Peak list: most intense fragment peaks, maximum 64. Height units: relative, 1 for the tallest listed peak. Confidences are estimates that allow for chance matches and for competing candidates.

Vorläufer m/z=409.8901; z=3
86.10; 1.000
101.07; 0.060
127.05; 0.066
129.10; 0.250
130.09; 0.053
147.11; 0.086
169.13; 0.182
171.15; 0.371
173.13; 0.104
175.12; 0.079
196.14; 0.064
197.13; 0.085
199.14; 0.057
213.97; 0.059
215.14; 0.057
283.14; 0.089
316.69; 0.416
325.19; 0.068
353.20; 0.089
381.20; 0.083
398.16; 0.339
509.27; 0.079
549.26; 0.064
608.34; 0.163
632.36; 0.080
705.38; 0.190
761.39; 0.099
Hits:
  VVPGQDPGFRR (85%)
PTMs: none
Precursor error: -2.9 ppm
Intensity explained: 27%
Cleavages seen: 3 of 10
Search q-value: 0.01
Residues whose order the peaks leave open: P3-D6, P7-R10
Assigned peaks:
mz,ion
316.69,y5^2+
171.15,a2
283.14,PGQ internal
632.36,y5
175.12,y1
101.07,immonium Q
199.14,b2

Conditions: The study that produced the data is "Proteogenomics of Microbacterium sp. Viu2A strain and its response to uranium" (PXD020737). organism=Microbacterium sp. Proteins separated briefly by SDS-PAGE, excised as polyacrylamide bands, trypsin-digested; peptides analysed by nanoLC-MS/MS on a Q Exactive HF with a 180-min gradient. The sample: strain: Viu2A. Digestion enzyme: trypsin. The data come from Q Exactive HF.